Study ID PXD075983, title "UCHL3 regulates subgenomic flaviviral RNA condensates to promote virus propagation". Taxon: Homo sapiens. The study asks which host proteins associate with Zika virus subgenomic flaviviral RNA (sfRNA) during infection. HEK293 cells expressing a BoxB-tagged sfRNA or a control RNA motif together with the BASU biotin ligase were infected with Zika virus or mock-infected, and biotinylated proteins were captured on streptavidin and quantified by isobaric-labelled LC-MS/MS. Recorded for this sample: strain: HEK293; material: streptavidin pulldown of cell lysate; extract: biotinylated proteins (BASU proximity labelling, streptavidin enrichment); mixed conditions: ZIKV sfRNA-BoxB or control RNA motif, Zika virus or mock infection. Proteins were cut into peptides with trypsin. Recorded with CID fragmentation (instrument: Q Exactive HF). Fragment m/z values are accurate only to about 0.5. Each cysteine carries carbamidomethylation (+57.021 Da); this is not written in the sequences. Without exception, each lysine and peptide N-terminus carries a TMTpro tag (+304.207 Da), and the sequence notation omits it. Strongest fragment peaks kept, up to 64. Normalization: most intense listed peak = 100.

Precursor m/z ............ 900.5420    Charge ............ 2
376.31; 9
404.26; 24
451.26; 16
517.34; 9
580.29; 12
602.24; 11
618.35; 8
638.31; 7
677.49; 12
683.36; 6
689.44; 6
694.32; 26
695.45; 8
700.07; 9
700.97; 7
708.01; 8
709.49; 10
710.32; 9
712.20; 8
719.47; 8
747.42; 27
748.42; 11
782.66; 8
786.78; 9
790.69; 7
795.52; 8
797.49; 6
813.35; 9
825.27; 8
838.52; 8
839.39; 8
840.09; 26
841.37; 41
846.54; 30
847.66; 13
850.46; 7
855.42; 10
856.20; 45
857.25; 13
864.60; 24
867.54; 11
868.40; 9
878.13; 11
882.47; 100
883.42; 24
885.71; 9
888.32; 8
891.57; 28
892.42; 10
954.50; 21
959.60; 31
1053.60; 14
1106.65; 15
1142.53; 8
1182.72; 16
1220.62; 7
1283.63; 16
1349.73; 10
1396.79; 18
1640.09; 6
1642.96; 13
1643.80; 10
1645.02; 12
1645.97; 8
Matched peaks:
ion	m/z
y_1	451.26
y_2	580.29
y_3	694.32
y_4	841.37
y_5	954.50
y_6	1053.60
y_7	1182.72
y_8	1283.63
y_9	1396.79
b_1	404.26
b_2	517.34
b_3	618.35
b_4	747.42
b_5	846.54
b_6	959.60
b_7	1106.65
b_8	1220.62
b_9	1349.73
a_1	376.31
a_4	719.47
p-H2O++	891.57
y_3 M+1	695.45
b_4 M+1	748.42
b_5 M+1	847.66
Interpretation: VLTEVLFNEK
Confidence: secure
Competing matches: n/a
Modified residues: only the fixed ones; Molecular formula: C71[13C]14H140N14[15N]4O23; Monoisotopic mass: 1799.0690 Da; Mass error: +0.3 ppm; Share of listed intensity explained: 44%; Taxon: Homo sapiens; Neutral mass: 1799.069 Da; Termini: one end was not made by the enzyme; Residues the ladder does not order: none